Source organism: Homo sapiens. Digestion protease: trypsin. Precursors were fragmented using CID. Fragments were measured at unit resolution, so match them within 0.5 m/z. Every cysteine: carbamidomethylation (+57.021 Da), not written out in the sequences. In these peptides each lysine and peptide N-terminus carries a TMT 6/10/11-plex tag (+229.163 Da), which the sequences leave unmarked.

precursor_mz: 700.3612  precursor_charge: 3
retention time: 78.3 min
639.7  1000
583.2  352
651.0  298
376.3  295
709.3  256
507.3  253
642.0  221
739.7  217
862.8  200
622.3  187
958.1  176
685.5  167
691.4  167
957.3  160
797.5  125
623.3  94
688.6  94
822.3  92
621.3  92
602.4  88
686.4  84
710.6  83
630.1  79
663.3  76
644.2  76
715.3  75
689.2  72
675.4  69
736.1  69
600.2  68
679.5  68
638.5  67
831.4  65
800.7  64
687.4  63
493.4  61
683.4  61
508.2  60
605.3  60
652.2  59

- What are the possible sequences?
  CACPIGFELISDMK
How sure: secure

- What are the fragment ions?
  376.3 (y1) | 507.3 (y2) | 622.3 (y3) | 709.3 (y4) | 822.3 (y5) | 691.4 (y10²⁺) | 621.3 (b3) | 831.4 (b5) | 583.2 (b8²⁺) | 639.7 (b9²⁺) | 862.8 (b13²⁺) | 605.3 (y3-NH3) | 739.7 (y11²⁺ or b11²⁺) | 508.2 (y2 M+1) | 623.3 (y3 M+1)